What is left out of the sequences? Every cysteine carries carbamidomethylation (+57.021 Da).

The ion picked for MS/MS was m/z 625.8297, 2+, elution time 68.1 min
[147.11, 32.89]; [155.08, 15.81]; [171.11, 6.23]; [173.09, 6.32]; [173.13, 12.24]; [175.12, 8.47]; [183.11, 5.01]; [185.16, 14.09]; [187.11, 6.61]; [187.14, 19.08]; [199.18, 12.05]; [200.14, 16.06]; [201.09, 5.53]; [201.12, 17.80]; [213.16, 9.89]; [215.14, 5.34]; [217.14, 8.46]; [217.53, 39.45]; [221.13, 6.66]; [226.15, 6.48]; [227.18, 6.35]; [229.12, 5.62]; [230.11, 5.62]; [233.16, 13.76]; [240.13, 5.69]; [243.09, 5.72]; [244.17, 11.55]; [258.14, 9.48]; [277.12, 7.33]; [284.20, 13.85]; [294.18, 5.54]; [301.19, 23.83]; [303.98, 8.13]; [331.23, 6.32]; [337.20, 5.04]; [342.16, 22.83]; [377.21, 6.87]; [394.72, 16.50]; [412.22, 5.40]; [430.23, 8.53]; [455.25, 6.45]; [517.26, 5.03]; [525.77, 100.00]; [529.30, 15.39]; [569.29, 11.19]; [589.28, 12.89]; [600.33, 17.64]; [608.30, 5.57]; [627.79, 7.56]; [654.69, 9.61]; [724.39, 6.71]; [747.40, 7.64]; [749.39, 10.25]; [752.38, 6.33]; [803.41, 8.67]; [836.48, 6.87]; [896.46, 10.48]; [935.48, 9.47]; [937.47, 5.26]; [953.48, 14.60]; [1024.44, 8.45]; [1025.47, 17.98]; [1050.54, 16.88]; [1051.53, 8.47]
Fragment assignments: y1 +K 147.11 | y2 +F 294.18 | y6 749.39 | y7 +F 896.46 | y8 +G 953.48 | y9 +P 1050.54 | y9++ 525.77 | y10++ +S 569.29 | b2 +IS 201.12 | y9-NH3++ 517.26 | b2-H2O 183.11 | a2 173.13
ID: ISPGFNNLNFK
Match probability: 0.99
Other contenders: -
Modified residues: none | Formula: C58H87N15O16 | Monoisotopic mass: 1249.6455 Da | Share of listed intensity explained: 31% | Backbone bonds with an ion: 7 of 10 | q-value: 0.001 | From protein: TLC domain containing 4 (TLCD4, A0AAA9TFT5)

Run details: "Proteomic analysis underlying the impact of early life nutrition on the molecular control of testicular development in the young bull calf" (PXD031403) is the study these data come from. The sample comes from Bos taurus. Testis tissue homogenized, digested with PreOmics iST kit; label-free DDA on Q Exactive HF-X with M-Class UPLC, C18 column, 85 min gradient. Sample details: material: testes parenchyma. The proteins had been digested by trypsin. Ions fragmented via HCD.